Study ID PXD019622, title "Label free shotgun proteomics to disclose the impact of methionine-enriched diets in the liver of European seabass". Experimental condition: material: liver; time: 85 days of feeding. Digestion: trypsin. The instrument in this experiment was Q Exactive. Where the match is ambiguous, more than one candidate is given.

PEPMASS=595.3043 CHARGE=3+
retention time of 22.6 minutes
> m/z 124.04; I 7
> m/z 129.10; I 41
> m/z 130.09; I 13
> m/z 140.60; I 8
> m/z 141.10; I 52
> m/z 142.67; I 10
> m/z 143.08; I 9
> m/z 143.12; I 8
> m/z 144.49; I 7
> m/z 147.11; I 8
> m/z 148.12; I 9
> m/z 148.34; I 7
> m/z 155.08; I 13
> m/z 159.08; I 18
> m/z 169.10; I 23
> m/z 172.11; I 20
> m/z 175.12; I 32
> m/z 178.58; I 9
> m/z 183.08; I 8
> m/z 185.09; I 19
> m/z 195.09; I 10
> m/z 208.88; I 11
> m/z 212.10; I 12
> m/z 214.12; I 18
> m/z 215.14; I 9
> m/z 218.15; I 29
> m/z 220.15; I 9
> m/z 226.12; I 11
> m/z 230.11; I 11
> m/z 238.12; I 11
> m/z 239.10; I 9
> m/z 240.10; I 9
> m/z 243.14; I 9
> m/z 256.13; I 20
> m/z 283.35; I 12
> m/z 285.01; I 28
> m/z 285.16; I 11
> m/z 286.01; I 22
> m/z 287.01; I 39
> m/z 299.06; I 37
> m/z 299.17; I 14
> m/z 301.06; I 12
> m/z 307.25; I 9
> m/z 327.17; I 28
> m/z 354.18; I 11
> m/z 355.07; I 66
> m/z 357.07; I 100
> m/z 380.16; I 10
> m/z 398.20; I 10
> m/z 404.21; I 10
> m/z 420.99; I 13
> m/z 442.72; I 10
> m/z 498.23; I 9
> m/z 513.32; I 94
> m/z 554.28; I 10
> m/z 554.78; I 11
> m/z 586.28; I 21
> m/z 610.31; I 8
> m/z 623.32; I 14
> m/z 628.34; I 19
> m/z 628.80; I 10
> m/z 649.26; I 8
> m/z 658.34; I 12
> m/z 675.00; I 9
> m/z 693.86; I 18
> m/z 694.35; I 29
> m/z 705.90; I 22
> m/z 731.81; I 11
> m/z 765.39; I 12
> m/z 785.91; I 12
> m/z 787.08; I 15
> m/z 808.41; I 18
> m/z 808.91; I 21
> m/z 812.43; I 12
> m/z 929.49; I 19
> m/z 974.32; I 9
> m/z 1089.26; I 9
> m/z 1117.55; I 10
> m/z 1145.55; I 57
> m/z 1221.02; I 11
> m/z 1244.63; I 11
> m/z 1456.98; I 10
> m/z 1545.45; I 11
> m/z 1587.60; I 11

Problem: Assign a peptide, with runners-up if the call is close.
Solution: APSAAAAVSEGSRPQGEAK
Conf.: confident, 99%

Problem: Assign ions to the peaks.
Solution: 129.10 y1-H2O; 130.09 y1-NH3; 141.10 a2; 147.11 y1; 169.10 b2; 212.10 int. SAA-H2O; 214.12 int. AAA; 218.15 y2; 230.11 int. SAA; 238.12 b3-H2O; 256.13 b3; 285.16 int. AAAA; 299.17 a4; 327.17 b4; 398.20 b5; 404.21 y4; 658.34 y13 2+; 693.86 y14 2+; 694.35 y14 2+ isotope; 808.41 y17 2+; 808.91 y17 2+ isotope; 929.49 y9; 1145.55 y11; 1244.63 y12

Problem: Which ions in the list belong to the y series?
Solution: y1, y2, y4, y9, y11, y12, y13, y14 and y17.

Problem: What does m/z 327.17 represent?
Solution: That's b4 at m/z 327.17, in other words the first 4 residues (APSA), charge 1+.

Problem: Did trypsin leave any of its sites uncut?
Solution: None were missed.